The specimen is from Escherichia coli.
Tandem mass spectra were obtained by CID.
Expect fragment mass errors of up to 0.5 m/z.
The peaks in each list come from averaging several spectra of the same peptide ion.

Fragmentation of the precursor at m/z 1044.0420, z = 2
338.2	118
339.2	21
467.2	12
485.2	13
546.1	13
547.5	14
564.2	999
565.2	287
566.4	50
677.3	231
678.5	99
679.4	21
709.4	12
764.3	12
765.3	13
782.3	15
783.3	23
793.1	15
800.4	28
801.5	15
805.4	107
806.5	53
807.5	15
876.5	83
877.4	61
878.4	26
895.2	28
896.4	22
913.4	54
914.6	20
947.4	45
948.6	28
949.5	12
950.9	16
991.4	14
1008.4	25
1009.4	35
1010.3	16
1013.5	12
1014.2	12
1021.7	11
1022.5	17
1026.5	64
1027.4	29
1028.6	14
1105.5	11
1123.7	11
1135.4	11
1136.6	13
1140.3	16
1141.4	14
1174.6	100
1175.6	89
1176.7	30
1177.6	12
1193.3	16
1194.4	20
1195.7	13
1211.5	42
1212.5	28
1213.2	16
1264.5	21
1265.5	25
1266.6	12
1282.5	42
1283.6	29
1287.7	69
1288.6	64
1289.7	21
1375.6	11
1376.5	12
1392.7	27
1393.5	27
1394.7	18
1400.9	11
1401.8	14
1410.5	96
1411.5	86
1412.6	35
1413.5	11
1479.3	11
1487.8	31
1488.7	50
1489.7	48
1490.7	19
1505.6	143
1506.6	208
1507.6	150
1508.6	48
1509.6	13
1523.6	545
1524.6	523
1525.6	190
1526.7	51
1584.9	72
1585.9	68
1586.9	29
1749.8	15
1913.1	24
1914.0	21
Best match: DATTNPSLILNAAQIPEYR (high, 99%)
PTMs: none
Theoretical neutral mass: 2086.0695 Da
Bonds covered: 12 of 18
Protein: Transaldolase B (talB, P0A870)
Position in protein: 31-49
Assigned peaks: 338.2 (y2+), 467.2 (y3+), 564.2 (y4+), 565.2 (y4+ isotope), 677.3 (y5+), 783.3 (b8-NH3+), 800.4 (b8+), 801.5 (b8+ isotope), 805.4 (y6+), 806.5 (y6+ isotope), 876.5 (y7+), 913.4 (b9+), 914.6 (b9+ isotope), 947.4 (y8+), 948.6 (y8+ isotope), 1008.4 (b10-H2O+), 1009.4 (b10-NH3+), 1010.3 (b10-NH3+ isotope), 1026.5 (b10+), 1027.4 (b10+ isotope), 1174.6 (y10+), 1175.6 (y10+ isotope), 1211.5 (b12+), 1212.5 (b12+ isotope), 1264.5 (b13-H2O+), 1282.5 (b13+), 1283.6 (b13+ isotope), 1287.7 (y11+), 1288.6 (y11+ isotope), 1392.7 (b14-H2O+), 1410.5 (b14+), 1411.5 (b14+ isotope), 1487.8 (y13+), 1506.6 (b15-NH3+), 1507.6 (b15-NH3+ isotope), 1523.6 (b15+), 1524.6 (b15+ isotope), 1584.9 (y14+), 1585.9 (y14+ isotope)